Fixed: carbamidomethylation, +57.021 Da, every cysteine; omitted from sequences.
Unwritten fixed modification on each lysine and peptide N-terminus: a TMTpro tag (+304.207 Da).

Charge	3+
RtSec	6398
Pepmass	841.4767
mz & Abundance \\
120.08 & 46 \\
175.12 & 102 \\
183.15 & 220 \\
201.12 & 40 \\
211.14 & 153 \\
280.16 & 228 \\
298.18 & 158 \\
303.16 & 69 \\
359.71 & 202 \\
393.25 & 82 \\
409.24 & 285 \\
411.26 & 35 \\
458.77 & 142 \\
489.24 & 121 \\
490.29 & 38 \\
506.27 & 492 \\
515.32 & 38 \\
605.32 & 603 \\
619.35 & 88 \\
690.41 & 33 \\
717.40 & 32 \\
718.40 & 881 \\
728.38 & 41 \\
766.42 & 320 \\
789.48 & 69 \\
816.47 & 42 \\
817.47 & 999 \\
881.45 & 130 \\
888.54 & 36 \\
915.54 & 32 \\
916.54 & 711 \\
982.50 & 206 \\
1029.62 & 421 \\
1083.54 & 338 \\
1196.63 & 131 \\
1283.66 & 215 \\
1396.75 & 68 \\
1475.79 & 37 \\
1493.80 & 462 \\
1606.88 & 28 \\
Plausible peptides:
1. GQDLVVLPLSITTDFIPSFR	very high, 99%
Molecular formula: C111[13C]7H189N25[15N]2O33; Theoretical neutral mass: 2521.4117 Da; Bonds covered: 16 of 19; Measured neutral mass: 2521.408 Da
Fragment ions:
  175.12 y1
  506.27 y4
  619.35 y5
  766.42 y6
  881.45 y7
  982.50 y8
  1083.54 y9
  1196.63 y10
  1283.66 y11
  1396.75 y12
  1493.80 y13
  1606.88 y14
  490.29 b2
  605.32 b3
  718.40 b4
  817.47 b5
  916.54 b6
  1029.62 b7
  489.24 y4-NH3
  1475.79 y13-H2O
  690.41 a4
  789.48 a5
  888.54 a6
  183.15 int LP-CO
  201.12 int LS
  211.14 int LP
  280.16 int PLS-H2O
  298.18 int PLS
  411.26 int LPLS
  120.08 Imm-F

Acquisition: organism=Homo sapiens. Enzymatic digestion was performed using trypsin. Spectra were recorded on Orbitrap Exploris 480 using HCD fragmentation.